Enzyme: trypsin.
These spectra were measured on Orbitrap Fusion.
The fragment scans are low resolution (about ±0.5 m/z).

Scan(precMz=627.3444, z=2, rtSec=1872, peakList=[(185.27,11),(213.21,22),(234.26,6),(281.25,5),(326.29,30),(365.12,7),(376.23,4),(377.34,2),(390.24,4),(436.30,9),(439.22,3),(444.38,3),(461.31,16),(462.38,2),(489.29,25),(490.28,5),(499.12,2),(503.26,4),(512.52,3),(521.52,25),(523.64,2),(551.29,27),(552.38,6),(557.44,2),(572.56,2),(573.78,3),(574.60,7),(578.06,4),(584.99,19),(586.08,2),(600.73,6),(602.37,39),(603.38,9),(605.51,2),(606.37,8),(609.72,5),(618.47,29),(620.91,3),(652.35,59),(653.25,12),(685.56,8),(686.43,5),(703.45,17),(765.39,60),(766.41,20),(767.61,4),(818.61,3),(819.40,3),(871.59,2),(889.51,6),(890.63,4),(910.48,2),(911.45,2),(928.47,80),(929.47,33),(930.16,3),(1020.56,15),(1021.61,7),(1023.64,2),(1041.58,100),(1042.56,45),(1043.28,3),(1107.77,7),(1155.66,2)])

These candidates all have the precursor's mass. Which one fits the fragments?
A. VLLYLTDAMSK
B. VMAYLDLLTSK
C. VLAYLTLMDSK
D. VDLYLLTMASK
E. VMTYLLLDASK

A, sequence VLLYLTDAMSK.

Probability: 0.99
Peak assignments: 185.27 a2 | 213.21 b2 | 234.26 y2 | 326.29 b3 | 365.12 y3 | 436.30 y4 | 461.31 a4 | 489.29 b4 | 490.28 b4 13C | 521.52 y9++ | 551.29 y5 | 552.38 y5 13C | 578.06 y10++ | 602.37 b5 | 603.38 b5 13C | 618.47 precursor-H2O++ | 652.35 y6 | 653.25 y6 13C | 685.56 b6-H2O | 703.45 b6 | 765.39 y7 | 766.41 y7 13C | 818.61 b7 | 871.59 b8-H2O | 889.51 b8 | 890.63 b8 13C | 910.48 y8-H2O | 928.47 y8 | 929.47 y8 13C | 1020.56 b9 | 1021.61 b9 13C | 1023.64 y9-H2O | 1041.58 y9 | 1042.56 y9 13C